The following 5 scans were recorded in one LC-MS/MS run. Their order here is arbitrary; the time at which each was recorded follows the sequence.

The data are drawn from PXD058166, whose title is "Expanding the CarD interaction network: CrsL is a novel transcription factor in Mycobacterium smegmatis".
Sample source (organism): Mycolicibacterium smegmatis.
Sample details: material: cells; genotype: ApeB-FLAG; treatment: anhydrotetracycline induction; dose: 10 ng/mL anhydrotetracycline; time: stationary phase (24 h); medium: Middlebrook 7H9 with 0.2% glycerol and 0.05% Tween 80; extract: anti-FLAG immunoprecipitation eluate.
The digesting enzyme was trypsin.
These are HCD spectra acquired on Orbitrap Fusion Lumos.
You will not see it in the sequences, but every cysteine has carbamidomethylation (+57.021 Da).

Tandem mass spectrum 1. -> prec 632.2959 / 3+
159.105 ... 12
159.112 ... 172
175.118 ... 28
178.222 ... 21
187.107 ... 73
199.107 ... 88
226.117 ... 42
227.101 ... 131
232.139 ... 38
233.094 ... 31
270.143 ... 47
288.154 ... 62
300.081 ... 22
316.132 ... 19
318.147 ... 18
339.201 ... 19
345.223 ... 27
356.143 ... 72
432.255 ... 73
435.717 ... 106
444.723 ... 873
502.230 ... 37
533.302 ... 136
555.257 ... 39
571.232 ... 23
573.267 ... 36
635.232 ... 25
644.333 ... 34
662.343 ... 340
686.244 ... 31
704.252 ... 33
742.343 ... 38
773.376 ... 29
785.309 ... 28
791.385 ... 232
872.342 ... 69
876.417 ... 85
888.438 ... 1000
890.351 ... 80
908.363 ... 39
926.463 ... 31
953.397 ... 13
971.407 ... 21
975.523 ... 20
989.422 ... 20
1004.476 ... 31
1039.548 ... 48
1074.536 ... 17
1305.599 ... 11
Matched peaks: 888.438: y8 | 444.723: y8++ | 662.343: y6 | 791.385: y7 | 159.112: a2 | 533.302: y5 | 227.101: internal PE | 435.717: y8-H2O++ | 199.107: internal PE-CO | 890.351: b9-H2O | 432.255: y4 | 187.107: b2 | 356.143: internal PEE | 288.154: b3 | 270.143: b3-H2O | 908.363: b9 | 232.139: y2 | 502.230: b5-H2O | 573.267: b6-H2O | 644.333: y6-H2O | 233.094: internal TM | 773.376: y7-H2O | 175.118: y1 | 345.223: y3 | 989.422: b10-H2O | 1074.536: y10
Suggested sequence: SVTMTADDSVPEETSIGR [0.99]
RT (min): 34.8

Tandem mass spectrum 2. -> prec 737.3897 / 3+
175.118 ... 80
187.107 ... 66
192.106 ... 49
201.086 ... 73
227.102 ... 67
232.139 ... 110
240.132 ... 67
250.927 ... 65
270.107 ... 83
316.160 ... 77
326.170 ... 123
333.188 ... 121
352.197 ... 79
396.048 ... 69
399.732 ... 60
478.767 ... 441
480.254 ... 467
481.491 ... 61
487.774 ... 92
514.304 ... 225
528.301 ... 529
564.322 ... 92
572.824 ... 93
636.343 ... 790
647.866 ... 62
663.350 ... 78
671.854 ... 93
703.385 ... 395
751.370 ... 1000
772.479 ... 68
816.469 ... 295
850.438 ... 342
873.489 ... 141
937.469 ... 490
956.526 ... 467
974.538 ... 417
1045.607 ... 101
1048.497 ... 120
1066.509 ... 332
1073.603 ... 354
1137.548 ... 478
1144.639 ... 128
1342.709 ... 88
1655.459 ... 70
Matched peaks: 751.370: y7 | 636.343: y6 | 528.301: b11-H2O++ | 937.469: y9 | 1137.548: y11 | 480.254: y4 | 956.526: b10-H2O | 478.767: b10-H2O++ | 974.538: b10 | 703.385: b7 | 1073.603: b11 | 850.438: y8 | 1066.509: y10 | 816.469: b8 | 873.489: b9 | 1144.639: b12 | 333.188: y3 | 1048.497: y10-H2O | 232.139: y2 | 1045.607: a11 | 671.854: b14-H2O++ | 572.824: b12++ | 487.774: b10++ | 1342.709: b14-H2O | 175.118: y1 | 352.197: b7++ | 316.160: y3-NH3 | 201.086: internal AE | 187.107: internal SV | 399.732: b8-H2O++
Suggested sequence: RLGFTGALGTVAESVDGVFTGR [0.99]
RT (min): 63.1

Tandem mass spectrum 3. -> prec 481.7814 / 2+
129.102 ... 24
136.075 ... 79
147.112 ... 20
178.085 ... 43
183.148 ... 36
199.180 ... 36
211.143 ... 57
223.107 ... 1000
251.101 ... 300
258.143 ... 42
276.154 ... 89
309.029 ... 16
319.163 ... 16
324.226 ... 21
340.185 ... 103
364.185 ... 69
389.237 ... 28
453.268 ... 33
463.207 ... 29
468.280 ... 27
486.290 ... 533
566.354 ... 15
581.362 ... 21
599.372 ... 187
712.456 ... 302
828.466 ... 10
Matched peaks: 223.107: a2 | 486.290: y4 | 712.456: y6 | 251.101: b2 | 599.372: y5 | 340.185: internal PLE | 276.154: y2 | 136.075: Imm-Y | 364.185: b3 | 211.143: internal LP | 258.143: y2-H2O | 183.148: internal LP-CO | 453.268: internal LPLE | 389.237: y3 | 468.280: y4-H2O | 129.102: y1-H2O | 581.362: y5-H2O | 324.226: internal LLP | 147.112: y1
Suggested sequence: SYLLPLEK [0.99]
RT (min): 42.9

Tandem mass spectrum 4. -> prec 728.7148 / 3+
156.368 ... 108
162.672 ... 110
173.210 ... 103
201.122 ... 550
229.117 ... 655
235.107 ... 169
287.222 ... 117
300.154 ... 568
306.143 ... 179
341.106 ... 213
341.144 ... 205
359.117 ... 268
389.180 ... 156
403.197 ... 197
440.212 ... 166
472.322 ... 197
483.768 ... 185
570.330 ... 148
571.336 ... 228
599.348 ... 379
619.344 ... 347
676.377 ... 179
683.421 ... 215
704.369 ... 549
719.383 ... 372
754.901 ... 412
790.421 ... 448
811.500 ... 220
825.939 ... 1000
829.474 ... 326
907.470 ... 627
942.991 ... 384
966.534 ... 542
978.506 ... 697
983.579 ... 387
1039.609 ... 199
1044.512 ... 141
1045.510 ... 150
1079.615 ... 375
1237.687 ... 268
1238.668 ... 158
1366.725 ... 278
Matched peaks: 825.939: y16++ | 978.506: y19++ | 229.117: b2 | 907.470: y17++ | 300.154: b3 | 201.122: a2 | 966.534: y8 | 790.421: y15++ | 754.901: y14++ | 942.991: y18++ | 1079.615: y9 | 719.383: y13++ | 619.344: y11++ | 829.474: y7 | 1366.725: y12 | 1237.687: y11 | 472.322: y4 | 483.768: y8++ | 306.143: internal AAY | 235.107: internal AY
Suggested sequence: VEAAYAAAAESALHLEDILAR [0.99]
Probably mixed in: GRDYVIPQDVVEVIPDVLR, 3+, precursor 728.07. Ions: 599.348: y5 | 704.369: b6 | 811.500: y7 | 1039.609: y9 | 1044.512: b9
RT (min): 65.6

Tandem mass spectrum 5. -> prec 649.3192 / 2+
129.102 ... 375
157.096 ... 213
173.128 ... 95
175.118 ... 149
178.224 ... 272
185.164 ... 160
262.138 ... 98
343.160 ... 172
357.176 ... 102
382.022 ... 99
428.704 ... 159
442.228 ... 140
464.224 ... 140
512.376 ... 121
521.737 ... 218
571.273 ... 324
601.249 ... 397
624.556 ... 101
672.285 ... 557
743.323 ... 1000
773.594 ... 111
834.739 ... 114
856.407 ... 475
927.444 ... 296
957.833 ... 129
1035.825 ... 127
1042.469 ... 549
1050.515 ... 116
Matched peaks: 743.323: y6 | 672.285: y5 | 1042.469: y9 | 856.407: y7 | 601.249: y4 | 129.102: a2 | 571.273: y10++ | 927.444: y8 | 521.737: y9++ | 157.096: b2 | 428.704: y7++ | 175.118: y1 | 442.228: b5 | 464.224: y8++
Suggested sequence: GVVDALAAHCER [0.99]
RT (min): 25.7